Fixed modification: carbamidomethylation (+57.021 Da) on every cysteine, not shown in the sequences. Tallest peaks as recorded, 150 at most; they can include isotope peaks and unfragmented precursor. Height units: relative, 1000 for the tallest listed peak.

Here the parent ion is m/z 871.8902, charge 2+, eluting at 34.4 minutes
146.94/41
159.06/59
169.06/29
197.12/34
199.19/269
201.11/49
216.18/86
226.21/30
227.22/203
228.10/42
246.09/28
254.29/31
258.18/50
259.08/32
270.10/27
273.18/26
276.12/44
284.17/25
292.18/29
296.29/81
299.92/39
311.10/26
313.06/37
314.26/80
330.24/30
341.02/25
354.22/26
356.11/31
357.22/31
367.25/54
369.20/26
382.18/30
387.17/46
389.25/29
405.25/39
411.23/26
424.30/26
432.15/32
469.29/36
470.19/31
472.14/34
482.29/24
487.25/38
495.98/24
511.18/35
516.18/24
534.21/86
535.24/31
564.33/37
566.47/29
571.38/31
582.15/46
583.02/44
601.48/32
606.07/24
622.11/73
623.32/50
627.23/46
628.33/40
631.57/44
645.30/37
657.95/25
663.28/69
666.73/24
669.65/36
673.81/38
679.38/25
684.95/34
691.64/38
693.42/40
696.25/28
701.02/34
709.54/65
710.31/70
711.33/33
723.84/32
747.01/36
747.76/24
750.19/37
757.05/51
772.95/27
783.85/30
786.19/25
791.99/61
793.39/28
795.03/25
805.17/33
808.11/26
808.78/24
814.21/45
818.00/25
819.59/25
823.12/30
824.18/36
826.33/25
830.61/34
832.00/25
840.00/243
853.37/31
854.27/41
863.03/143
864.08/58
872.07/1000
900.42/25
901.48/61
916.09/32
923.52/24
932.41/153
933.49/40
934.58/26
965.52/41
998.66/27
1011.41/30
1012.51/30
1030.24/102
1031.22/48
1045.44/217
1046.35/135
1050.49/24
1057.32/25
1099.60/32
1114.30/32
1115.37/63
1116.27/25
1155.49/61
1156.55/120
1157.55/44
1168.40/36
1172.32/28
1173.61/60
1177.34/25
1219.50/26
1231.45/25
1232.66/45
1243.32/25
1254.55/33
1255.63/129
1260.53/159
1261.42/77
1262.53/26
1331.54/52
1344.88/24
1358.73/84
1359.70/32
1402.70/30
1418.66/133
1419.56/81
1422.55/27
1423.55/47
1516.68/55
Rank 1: LLSASQLS(ph)AEEEEEK - high
Modifications: phosphorylation on S8
Molecular formula: C69H116N17O33P
Calculated monoisotopic mass: 1741.7659 Da
Explained intensity: 32%
Species: Homo sapiens
Peak assignments: 199.19 a2, 1045.44 y9-H3PO4, 227.22 b2, 1260.53 y11-H3PO4, 932.41 y8-H3PO4, 863.03 precursor-H2O 2+, 1046.35 y9-H3PO4 isotope, 1418.66 y13-H3PO4, 1030.24 y8, 534.21 y4, 1358.73 y11, 296.29 b3-H2O, 1419.56 y13-H3PO4 isotope, 314.26 b3, 1261.42 y11-H3PO4 isotope, 663.28 y5, 1173.61 y10-H3PO4, 1516.68 y13, 367.25 b4-H2O, 1331.54 y12-H3PO4, 1031.22 y8 isotope, 276.12 y2, 146.94 y1, 405.25 y3, 472.14 b5, 1359.70 y11 isotope, 535.24 y4 isotope, 823.12 precursor-H3PO4 2+

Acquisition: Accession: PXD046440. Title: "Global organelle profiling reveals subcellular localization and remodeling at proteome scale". The study covers Homo sapiens and Human coronavirus OC43. Sample conditions: strain: HEK293; material: cells. Enzymatic digestion was performed using trypsin. Note that the data were acquired on Orbitrap Fusion Lumos with HCD fragmentation. MS2 resolution: low (0.5 m/z tolerance).